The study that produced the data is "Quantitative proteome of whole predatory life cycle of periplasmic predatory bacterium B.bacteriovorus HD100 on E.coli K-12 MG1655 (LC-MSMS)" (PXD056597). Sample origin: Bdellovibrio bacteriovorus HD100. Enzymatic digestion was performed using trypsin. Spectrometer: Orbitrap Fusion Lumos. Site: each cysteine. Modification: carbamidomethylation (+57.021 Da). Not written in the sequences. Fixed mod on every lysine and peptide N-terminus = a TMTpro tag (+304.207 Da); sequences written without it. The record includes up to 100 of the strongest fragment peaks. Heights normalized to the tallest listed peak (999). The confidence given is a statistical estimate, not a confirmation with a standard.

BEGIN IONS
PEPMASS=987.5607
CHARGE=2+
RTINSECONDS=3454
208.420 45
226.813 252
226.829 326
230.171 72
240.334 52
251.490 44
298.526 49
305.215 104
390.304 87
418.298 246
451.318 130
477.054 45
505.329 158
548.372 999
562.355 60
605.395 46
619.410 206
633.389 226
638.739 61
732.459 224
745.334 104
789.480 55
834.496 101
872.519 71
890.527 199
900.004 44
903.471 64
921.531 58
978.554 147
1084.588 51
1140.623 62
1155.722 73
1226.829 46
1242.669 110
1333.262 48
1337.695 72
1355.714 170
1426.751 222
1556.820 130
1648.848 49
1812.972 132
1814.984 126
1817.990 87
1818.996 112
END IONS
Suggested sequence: LSGAVGTYSSQAPK
How sure: very strong
Next best: none close
Molecular formula: C75[13C]14H146N18[15N]4O27 | Calculated monoisotopic mass: 1973.1079 Da | Precursor mass error: -0.5 ppm | Intensity explained: 68% | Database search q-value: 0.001 | Protein: Adenylosuccinate lyase (purB, Q6MLQ8) | Residues: 171-184 | Taxon: Bdellovibrio bacteriovorus | Residues whose order the peaks leave open: S10-Q11
Ion assignments: y1+ = 451.32 | y2+ = 548.37 | y3+ = 619.41 | y5+ = 834.50 | y6+ = 921.53 | y7+ = 1084.59 | y9+ = 1242.67 | y13+ = 1556.82 | b1+ = 418.30 | b2+ = 505.33 | b3+ = 562.36 | b4+ = 633.39 | b5+ = 732.46 | b6+ = 789.48 | b7+ = 890.53 | b9+ = 1140.62 | b11+ = 1355.71 | b12+ = 1426.75 | b7-H2O+ = 872.52 | b11-H2O+ = 1337.70 | a1+ = 390.30 | a4+ = 605.40 | precursor-H2O++ = 978.55 | whole tag = 305.22